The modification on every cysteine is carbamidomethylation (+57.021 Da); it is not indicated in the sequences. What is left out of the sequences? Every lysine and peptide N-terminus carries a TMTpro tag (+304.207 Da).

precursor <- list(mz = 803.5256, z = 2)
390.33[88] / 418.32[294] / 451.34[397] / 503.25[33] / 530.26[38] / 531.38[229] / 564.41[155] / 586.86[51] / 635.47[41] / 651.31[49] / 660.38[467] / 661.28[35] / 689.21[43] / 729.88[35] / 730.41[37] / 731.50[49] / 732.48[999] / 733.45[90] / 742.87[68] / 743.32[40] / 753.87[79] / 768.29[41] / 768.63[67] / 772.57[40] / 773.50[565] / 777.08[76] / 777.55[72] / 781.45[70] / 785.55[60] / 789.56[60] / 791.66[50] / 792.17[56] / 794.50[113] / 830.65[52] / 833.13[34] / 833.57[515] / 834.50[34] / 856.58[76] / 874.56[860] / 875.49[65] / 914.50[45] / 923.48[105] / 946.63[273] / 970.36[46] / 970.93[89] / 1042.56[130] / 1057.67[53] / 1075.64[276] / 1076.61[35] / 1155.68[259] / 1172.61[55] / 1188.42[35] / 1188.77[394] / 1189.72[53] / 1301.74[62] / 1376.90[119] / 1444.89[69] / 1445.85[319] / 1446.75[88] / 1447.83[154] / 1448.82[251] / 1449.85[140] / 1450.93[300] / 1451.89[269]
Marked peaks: y4 (732.48), b5 (874.56), b4 (773.50), y5 (833.57), b3 (660.38), y1 (451.34), y8 (1188.77), b1 (418.32), y7 (1075.64), y6 (946.63), b8 (1155.68), b2 (531.38), y2 (564.41), b7 (1042.56), p-H2O 2+ (794.50), y4 isotope (733.45), a1 (390.33), b5-H2O (856.58), b5 isotope (875.49), y8 isotope (1189.72), y7-H2O (1057.67), y3 (635.47), b3 isotope (661.28), y7 isotope (1076.61), y5 isotope (834.50)
Call: LLEITPALK (confident, 99%)
Modified residues: only the fixed ones; Elemental formula: C63[13C]14H134N12[15N]4O19; Calculated mass: 1605.0362 Da; Error: +0.3 ppm; Explained intensity: 66%; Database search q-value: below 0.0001; Neutral mass: 1605.037 Da; Residues whose order the peaks leave open: none

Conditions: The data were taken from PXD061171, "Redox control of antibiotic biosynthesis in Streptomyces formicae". Taxon: Streptomyces formicae. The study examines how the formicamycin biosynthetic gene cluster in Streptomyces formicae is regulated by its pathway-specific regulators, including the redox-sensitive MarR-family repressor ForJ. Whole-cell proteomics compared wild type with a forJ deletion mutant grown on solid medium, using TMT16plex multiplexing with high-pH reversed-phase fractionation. Sample details: material: whole-cell biomass; medium: SFM agar; time: 5 days growth. Cleaved with trypsin. These are CID spectra acquired on Orbitrap Eclipse. Fragment masses are of low resolution, good to about 0.5 m/z.